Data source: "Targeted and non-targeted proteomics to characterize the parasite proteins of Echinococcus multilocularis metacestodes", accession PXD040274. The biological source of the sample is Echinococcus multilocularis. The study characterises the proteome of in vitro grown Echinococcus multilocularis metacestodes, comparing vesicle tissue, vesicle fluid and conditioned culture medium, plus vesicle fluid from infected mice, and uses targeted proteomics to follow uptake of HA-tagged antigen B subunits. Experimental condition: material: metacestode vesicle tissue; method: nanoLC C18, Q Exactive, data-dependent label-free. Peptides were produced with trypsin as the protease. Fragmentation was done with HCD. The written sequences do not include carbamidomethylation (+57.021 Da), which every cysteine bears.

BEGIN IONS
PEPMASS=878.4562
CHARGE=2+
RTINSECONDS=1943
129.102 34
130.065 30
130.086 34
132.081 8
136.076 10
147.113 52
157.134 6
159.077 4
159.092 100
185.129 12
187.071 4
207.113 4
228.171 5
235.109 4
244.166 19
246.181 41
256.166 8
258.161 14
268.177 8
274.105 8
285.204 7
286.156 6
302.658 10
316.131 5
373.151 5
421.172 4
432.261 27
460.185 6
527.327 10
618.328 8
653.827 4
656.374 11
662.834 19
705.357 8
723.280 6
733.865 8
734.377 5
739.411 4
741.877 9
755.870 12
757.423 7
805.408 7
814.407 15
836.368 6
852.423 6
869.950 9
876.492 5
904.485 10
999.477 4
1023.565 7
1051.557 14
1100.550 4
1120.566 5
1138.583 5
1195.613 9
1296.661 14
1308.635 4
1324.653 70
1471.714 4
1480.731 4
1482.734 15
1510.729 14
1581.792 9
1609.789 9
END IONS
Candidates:
1) KRLEETFFSGEWVK [99%]
Elemental formula: C82H122N20O23
Calculated mass: 1754.8992 Da
Error: -0.8 ppm
Cleavages seen: 12 of 13
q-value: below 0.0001
Observed mass: 1754.898 Da
Assignments: 147.113 is y1 +K; 246.181 is y2 +V; 432.261 is y3 +W; 618.328 is y5 +GE; 705.357 is y6 +S; 852.423 is y7 +F; 999.477 is y8 +F; 1100.550 is y9 +T; 1471.714 is y12 +LEE; 814.407 is y13(2+) +R; 285.204 is b2 +KR; 527.327 is b4 +LE; 656.374 is b5 +E; 757.423 is b6 +T; 904.485 is b7 +F; 1051.557 is b8 +F; 1138.583 is b9 +S; 1195.613 is b10 +G; 1324.653 is b11 +E; 662.834 is b11(2+); 1510.729 is b12 +W; 755.870 is b12(2+); 1609.789 is b13 +V; 805.408 is b13(2+); 129.102 is y1-H2O; 130.086 is y1-NH3; 228.171 is y2-H2O; 268.177 is b2-NH3; 739.411 is b6-H2O; 1120.566 is b9-H2O; 653.827 is b11-H2O(2+); 876.492 is a7; 1023.565 is a8; 1296.661 is a11; 1482.734 is a12; 869.950 is parent-NH3(2+); 159.077 is GE-CO internal; 187.071 is GE internal; 207.113 is FS-CO internal; 235.109 is FS internal; 258.161 is WV-CO internal; 274.105 is SGE internal; 286.156 is WV internal; 316.131 is EW internal; 373.151 is GEW internal; 421.172 is FSGE internal; 460.185 is SGEW internal; 159.092 is imm W